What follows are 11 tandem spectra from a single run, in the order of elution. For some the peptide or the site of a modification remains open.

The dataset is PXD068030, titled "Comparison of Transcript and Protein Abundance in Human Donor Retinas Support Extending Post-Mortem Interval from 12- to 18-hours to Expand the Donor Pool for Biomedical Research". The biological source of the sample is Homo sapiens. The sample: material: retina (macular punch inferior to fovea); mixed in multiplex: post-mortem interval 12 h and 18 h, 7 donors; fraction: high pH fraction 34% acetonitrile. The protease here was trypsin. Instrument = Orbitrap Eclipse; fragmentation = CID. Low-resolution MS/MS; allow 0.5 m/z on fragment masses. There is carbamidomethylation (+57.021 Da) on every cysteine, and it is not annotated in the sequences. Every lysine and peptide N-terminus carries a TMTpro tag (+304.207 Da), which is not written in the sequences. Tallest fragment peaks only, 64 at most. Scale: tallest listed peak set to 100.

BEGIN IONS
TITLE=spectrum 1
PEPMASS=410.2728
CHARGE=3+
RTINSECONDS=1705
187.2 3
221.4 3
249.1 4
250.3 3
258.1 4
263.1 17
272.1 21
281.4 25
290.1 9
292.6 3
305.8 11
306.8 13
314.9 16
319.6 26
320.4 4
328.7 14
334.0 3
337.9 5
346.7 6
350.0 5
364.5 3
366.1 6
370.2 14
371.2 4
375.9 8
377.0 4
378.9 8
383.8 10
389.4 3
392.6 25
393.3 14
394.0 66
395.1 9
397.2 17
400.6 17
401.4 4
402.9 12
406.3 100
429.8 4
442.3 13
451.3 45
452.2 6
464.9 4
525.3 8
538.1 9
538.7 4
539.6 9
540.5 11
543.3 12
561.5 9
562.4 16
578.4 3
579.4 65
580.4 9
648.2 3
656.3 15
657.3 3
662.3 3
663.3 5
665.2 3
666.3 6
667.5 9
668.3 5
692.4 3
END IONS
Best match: no reliable match

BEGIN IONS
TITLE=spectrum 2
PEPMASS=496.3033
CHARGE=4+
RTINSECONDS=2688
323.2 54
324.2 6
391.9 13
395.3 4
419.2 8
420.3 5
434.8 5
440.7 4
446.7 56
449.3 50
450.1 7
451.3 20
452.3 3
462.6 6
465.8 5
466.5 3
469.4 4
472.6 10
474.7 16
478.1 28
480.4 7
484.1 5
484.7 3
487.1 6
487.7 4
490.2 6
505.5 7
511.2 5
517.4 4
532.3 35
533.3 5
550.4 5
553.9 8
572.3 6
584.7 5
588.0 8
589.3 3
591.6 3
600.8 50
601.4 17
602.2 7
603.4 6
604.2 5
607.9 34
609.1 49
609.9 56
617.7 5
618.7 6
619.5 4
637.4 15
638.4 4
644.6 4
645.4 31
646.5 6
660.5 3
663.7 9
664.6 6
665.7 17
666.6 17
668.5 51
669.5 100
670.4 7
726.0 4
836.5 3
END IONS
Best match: unknown

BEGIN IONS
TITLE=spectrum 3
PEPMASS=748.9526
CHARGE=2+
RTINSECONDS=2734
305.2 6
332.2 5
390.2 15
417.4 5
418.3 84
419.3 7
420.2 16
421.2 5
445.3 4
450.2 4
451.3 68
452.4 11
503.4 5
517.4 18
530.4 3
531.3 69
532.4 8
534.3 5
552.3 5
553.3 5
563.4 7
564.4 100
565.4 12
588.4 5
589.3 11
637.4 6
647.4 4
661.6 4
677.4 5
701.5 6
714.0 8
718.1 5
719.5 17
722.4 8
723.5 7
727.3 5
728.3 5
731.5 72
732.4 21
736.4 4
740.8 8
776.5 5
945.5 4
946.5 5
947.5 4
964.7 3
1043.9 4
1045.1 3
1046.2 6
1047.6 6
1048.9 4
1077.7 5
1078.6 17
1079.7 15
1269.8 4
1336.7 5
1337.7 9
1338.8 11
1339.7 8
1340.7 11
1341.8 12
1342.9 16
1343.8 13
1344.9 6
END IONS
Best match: unidentified

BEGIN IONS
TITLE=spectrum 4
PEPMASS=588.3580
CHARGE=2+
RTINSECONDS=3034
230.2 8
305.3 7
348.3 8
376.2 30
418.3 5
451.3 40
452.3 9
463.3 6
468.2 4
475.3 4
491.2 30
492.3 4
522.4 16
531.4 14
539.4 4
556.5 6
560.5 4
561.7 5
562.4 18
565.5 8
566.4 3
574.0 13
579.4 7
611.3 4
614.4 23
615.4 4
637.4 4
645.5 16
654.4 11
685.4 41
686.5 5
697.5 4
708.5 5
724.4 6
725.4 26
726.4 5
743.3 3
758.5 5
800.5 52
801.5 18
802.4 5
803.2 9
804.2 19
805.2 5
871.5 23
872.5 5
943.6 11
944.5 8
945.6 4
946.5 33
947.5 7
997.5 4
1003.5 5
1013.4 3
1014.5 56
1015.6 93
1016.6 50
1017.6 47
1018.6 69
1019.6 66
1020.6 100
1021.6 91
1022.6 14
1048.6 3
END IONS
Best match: LQVLGEGR, probability 30%
Assigned peaks: y5 = 531.4, prec-H2O²⁺ = 579.4, b3 = 645.5

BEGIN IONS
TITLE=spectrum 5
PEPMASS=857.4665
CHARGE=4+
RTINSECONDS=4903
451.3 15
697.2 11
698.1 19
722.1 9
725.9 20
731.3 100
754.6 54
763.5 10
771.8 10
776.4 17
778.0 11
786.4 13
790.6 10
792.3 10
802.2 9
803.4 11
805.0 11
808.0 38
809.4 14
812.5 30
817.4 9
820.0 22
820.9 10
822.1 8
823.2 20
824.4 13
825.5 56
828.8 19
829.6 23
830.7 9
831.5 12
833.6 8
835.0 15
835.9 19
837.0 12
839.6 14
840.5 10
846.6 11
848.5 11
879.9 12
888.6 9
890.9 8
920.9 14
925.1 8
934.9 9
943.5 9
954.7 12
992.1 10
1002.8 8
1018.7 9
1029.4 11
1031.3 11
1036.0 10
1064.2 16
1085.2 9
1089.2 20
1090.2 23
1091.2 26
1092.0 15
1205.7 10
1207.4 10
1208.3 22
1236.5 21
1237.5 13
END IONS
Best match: unknown

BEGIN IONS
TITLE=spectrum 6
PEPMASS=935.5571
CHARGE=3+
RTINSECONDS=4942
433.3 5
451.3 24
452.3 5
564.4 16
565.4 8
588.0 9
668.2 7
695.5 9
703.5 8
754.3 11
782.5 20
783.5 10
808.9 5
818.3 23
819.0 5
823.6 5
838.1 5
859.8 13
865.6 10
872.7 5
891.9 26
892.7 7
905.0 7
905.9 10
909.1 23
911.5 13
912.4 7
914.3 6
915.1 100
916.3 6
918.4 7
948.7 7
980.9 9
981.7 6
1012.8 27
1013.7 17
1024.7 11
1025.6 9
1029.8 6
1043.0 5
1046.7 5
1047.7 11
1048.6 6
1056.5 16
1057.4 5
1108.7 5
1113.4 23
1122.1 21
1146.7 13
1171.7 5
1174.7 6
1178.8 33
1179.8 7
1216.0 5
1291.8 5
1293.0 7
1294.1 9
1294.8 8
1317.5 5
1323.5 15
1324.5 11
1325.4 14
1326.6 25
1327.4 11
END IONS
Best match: unknown

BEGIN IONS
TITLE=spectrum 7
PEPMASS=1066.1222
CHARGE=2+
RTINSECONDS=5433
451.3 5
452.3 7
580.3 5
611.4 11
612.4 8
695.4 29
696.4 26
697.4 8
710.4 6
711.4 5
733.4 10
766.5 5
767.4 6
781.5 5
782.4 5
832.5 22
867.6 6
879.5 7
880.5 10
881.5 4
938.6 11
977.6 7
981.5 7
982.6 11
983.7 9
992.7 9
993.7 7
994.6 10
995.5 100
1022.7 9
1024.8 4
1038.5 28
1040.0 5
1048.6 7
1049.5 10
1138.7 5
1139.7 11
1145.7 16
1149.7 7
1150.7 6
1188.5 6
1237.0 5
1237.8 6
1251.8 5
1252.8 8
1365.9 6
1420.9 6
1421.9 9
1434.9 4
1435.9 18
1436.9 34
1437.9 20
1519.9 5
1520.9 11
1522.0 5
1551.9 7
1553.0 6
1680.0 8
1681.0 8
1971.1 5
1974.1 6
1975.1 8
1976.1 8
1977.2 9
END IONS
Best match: TIFTELQLMGLEK, probability 45% / LFTESTGVLALEDK, probability 30%
Another sequence also explains some of the peaks.
Assigned peaks under the best match: y1 = 451.3, y2 = 580.3, y4-NH3 or y10²⁺ = 733.4, b4 = 767.4, y6-NH3 = 977.6, a6 = 981.5, y6 = 994.6, b10-H2O = 1420.9, b10-NH3 = 1421.9, b11 = 1551.9, b11 isotope = 1553.0

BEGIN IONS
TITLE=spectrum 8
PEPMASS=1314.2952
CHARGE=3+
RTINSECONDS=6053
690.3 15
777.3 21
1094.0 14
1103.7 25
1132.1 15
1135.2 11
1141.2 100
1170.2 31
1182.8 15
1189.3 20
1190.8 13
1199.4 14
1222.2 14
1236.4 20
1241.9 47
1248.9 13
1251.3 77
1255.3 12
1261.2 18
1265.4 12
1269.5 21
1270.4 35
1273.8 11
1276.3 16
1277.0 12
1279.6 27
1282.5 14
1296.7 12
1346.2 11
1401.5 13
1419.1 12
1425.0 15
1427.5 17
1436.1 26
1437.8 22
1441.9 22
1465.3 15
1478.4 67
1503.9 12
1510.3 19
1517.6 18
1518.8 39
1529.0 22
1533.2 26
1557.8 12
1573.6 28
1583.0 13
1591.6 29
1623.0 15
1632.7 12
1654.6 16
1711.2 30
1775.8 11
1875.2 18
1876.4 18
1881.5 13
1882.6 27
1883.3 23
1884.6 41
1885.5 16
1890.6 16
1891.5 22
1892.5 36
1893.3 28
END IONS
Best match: not identified

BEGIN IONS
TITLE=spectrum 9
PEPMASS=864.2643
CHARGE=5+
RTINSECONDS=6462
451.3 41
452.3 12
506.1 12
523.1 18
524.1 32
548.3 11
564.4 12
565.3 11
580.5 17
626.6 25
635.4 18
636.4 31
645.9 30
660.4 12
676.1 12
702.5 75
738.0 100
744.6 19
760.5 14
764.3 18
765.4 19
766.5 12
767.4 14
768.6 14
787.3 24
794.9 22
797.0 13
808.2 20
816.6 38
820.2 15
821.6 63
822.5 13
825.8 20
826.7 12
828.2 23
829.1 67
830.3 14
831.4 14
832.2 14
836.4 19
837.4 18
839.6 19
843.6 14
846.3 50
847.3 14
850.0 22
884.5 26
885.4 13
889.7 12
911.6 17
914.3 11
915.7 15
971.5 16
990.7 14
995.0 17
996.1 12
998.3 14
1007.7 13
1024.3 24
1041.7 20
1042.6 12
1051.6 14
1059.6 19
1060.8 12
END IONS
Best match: FFVSVPGNVLATLNGSVLDSPAEGPGPAAPASEVEGQK, probability 90%
Assigned peaks: y1 = 451.3, y3 = 636.4, y4 = 765.4, b4-H2O = 767.4, y14²⁺ = 821.6, b5 = 884.5, b5 isotope = 885.4

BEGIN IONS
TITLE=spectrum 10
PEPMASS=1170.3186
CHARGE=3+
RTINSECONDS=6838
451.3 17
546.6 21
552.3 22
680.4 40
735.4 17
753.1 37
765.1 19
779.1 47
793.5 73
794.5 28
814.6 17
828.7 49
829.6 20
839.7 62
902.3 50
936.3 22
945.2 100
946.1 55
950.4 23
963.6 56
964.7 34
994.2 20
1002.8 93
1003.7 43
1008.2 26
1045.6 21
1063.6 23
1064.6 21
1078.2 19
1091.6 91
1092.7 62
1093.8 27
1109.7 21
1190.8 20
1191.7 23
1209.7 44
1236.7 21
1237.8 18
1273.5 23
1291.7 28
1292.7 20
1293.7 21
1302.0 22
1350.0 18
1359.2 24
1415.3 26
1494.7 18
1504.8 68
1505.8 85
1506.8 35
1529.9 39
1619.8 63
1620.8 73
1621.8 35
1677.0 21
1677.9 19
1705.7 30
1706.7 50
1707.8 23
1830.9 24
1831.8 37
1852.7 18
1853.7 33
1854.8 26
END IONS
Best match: not identified

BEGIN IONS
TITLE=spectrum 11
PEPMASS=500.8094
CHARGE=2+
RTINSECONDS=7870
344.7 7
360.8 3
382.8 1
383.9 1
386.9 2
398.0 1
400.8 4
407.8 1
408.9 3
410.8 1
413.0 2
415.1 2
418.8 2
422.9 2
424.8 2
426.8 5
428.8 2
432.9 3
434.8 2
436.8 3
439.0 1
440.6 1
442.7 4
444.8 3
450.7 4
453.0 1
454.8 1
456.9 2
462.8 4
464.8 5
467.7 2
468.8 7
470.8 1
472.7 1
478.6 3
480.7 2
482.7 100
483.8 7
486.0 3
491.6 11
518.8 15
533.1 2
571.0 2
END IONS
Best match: none found